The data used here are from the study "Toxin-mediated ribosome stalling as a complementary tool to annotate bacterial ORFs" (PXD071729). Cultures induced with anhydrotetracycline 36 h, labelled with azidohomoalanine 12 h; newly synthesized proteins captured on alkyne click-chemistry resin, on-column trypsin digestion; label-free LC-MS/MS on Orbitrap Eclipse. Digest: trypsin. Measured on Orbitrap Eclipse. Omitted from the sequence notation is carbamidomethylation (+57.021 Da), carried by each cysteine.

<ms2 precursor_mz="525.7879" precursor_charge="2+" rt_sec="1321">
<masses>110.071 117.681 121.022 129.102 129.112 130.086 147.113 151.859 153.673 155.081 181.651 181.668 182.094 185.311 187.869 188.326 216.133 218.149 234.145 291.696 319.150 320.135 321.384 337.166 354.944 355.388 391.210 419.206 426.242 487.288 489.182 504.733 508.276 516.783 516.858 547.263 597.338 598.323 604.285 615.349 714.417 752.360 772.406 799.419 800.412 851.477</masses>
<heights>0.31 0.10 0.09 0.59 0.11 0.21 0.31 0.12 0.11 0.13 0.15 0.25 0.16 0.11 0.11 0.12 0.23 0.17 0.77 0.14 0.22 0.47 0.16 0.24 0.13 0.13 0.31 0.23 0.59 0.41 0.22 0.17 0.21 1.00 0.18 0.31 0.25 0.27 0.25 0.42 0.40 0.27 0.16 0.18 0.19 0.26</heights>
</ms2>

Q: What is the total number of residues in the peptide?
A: The peptide is 10 residues long.

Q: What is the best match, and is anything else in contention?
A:
#1 QAHVQGPVSK: 0.99

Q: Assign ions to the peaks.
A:
516.783	precursor-H2O++
234.145	y2+
129.102	y1-H2O+
426.242	y8++
320.135	b3-NH3+
615.349	y6+
487.288	y5+
714.417	y7+
147.113	y1+
547.263	b5-NH3+
110.071	Imm-H
598.323	y6-NH3+
851.477	y8+
604.285	b6-NH3+
597.338	y6-H2O+
337.166	b3+
216.133	y2-H2O+
419.206	b4-NH3+
319.150	b3-H2O+
130.086	y1-NH3+
800.412	b8-NH3+
799.419	b8-H2O+
182.094	b2-H2O+
155.081	internal GP

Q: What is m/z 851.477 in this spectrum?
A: For m/z 851.477, the assignment is y8+: the last 8 residues (HVQGPVSK), charge 1+.

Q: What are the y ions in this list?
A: y1, y2, y5, y6, y7 and y8.

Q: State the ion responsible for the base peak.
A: The peak at m/z 516.783 is the ion precursor-H2O++, which here means the whole peptide after loss of water.

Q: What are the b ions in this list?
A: b3.